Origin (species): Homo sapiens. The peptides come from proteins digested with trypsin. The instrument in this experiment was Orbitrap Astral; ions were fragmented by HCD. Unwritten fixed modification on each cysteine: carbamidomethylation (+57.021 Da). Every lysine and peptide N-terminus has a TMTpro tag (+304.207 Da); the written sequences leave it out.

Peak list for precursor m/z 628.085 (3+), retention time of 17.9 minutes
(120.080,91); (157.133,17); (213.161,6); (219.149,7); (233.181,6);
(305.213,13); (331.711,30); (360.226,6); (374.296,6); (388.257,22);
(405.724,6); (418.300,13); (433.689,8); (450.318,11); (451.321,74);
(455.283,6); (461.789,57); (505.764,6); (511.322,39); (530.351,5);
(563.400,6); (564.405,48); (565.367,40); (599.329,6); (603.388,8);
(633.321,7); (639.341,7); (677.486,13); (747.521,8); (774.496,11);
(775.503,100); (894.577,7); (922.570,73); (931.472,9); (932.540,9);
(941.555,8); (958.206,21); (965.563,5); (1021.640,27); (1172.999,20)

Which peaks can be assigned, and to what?
b4	775.503
imm F	120.080
y1	451.321
b5	922.570
y2	564.405
b2	565.367
b6	1021.640
y3	677.486
b1	418.300
tag ion	305.213
a5	894.577
LFV internal	360.226
VL internal	213.161

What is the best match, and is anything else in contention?
LFPLFVLALLK [very high]